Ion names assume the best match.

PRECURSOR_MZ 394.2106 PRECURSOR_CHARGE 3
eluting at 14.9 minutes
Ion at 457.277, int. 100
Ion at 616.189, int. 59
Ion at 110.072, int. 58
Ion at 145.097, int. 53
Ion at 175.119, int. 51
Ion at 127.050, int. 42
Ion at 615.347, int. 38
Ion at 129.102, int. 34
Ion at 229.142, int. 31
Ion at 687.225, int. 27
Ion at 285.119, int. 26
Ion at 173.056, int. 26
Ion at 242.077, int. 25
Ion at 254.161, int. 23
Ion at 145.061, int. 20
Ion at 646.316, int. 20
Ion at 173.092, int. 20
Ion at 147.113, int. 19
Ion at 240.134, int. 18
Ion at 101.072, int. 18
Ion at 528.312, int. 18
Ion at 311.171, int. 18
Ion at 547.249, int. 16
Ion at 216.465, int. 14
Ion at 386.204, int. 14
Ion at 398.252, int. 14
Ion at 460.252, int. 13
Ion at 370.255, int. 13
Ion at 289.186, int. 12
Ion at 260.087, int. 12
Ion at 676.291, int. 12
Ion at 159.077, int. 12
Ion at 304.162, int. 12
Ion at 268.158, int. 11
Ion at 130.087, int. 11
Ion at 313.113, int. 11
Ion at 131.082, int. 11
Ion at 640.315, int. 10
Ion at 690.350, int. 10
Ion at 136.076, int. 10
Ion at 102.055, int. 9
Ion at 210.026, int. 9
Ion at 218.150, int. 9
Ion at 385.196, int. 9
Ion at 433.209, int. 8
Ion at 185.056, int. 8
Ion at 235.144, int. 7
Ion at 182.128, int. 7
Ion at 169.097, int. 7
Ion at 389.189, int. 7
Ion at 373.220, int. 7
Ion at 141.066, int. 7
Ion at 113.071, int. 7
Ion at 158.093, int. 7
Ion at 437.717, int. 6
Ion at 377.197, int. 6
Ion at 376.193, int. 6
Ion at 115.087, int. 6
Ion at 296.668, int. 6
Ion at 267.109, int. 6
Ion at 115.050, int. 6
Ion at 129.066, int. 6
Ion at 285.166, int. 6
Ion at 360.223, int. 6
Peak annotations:
y1 175.119
y3 373.220
y4 460.252
y6 646.316
b2 285.166
b3 398.252
b4^2 268.158
b5^2 296.668
y1-17 158.093
a3 370.255
imm. Q 101.072
imm. E 102.055
imm. H 110.072
Suggested sequence: RQLHGESPTR
Confidence: very strong
Calculated monoisotopic mass: 1179.6109 Da | Error: -0.8 ppm | Matched intensity: 21% | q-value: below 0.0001 | Taxon: Homo sapiens

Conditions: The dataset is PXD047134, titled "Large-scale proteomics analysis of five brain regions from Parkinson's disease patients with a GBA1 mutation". The sample analysed here came from Homo sapiens. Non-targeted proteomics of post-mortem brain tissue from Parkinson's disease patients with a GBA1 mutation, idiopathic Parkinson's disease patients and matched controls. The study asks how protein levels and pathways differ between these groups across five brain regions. Conditions of this sample: material: brain tissue; clinical group: idiopathic Parkinson's disease. The proteins had been digested by trypsin. Fragmentation by HCD; spectra measured on Q Exactive HF.